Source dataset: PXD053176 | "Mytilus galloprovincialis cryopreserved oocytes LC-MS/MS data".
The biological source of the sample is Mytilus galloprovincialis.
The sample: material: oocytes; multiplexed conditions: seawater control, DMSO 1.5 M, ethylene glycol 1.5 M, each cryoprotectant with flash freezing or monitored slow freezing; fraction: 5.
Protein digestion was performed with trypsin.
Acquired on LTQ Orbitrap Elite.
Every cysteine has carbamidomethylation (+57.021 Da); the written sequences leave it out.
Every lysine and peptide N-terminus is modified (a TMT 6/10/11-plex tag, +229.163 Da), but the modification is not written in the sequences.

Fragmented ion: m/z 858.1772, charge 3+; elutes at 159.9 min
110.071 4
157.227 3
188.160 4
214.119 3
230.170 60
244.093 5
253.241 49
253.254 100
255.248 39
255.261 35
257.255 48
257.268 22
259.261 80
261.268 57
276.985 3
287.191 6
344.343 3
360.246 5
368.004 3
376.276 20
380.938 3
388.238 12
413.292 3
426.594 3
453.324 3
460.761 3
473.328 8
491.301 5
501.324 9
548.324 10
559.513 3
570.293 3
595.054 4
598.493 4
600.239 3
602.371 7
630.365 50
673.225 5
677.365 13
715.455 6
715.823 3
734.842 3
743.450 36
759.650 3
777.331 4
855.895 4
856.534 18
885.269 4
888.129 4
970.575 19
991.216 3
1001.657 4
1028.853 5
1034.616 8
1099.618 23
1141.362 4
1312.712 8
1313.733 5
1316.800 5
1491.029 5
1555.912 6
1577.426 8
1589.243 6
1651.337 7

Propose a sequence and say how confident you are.
GTIEILNEVNLIKEGDK, confident, 99%

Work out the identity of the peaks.
230.170 is whole tag; 287.191 is b1; 360.246 is a2; 376.276 is y1; 388.238 is b2; 473.328 is a3; 491.301 is y2; 501.324 is b3; 548.324 is y3; 602.371 is a4; 630.365 is b4; 677.365 is y4; 715.455 is a5; 743.450 is b5; 856.534 is b6; 970.575 is b7; 1034.616 is y5; 1099.618 is b8

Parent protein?
60S acidic ribosomal protein P0 (p0, B6ZCB2), residues 150 to 166; the same sequence is also encoded elsewhere (other genes: 1).

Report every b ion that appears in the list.
b1, b2, b3, b4, b5, b6, b7 and b8.

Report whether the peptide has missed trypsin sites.
1 missed, following K13.